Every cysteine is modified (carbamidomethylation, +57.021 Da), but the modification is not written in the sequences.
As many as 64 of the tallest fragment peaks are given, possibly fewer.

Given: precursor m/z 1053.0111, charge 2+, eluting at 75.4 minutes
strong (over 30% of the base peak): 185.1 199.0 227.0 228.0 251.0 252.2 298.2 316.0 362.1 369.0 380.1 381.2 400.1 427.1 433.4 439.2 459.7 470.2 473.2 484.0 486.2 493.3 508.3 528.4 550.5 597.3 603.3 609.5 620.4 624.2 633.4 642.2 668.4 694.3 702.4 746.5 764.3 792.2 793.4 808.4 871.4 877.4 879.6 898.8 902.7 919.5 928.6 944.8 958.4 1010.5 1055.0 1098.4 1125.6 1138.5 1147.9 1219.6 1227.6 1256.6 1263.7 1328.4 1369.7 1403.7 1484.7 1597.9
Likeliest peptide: MFTAGIDLMDMASDILQPK(+8.01) 99%
Formula: C85[13C]6H149N19[15N]2O29S3
Precursor mass error: -2.7 ppm
Intensity explained: 24%
Backbone bonds with an ion: 11 of 18
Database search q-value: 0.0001
Protein: Delta(3,5)-Delta(2,4)-dienoyl-CoA isomerase, mitochondrial (ECH1, Q13011)
Protein positions: 113-131
Taxon: Homo sapiens
Measured neutral mass: 2104.008 Da
Residues the ladder does not order: M1-T3, A4-G5, S13-I15, L16-Q17, P18-K19
Interpreted peaks: y13 at 1484.7, y11 at 1256.6, y12 at 1369.7, y10 at 1125.6, y9 at 1010.5, b5 at 508.3, b3 at 380.1, y2 at 252.2, y7 at 808.4, y14 at 1597.9, a2 at 251.0, y4 at 493.3, y8 at 879.6

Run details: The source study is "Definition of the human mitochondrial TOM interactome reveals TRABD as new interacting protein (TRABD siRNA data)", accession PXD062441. The analysed material came from Homo sapiens. Sample details: strain: HEK293 Flp-In T-REx; material: whole cell lysate; medium: SILAC DMEM high glucose with 10% dialyzed FBS; time: 72 h after siRNA transfection; silac mix: TRABD siRNA versus non-targeting siRNA. Proteins were cut into peptides with trypsin. Data were collected with HCD fragmentation on Orbitrap Ascend. Fragment masses are of low resolution, good to about 0.5 m/z.